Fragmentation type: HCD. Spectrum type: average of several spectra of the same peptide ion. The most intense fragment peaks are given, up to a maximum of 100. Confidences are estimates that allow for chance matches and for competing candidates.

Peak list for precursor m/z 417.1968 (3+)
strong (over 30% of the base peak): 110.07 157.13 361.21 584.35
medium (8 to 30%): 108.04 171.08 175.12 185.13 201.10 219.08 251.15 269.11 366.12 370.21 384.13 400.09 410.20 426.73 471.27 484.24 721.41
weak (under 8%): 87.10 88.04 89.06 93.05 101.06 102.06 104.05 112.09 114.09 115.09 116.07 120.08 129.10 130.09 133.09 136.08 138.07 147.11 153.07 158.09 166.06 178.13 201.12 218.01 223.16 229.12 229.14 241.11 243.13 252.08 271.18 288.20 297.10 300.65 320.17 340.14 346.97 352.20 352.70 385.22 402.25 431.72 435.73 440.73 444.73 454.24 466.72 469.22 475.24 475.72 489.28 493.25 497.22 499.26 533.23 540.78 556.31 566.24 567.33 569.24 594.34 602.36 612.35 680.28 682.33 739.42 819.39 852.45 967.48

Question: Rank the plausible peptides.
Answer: AIDMH[Phospho]ISNLR (99%)

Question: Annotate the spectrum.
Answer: [(157.13, "a2"), (584.35, "y5-H2O"), (110.07, "immonium H"), (471.27, "y4-H2O"), (410.20, "y6^2"), (175.12, "y1"), (185.13, "b2"), (402.25, "y3"), (533.23, "y8^2"), (104.05, "immonium M"), (475.72, "y7^2"), (602.36, "y5"), (489.28, "y4"), (288.20, "y2"), (158.09, "y1-NH3"), (229.12, "int. ID"), (201.12, "int. IS"), (112.09, "immonium R-NH3"), (819.39, "y6"), (88.04, "immonium D"), (271.18, "y2-NH3"), (385.22, "y3-NH3")]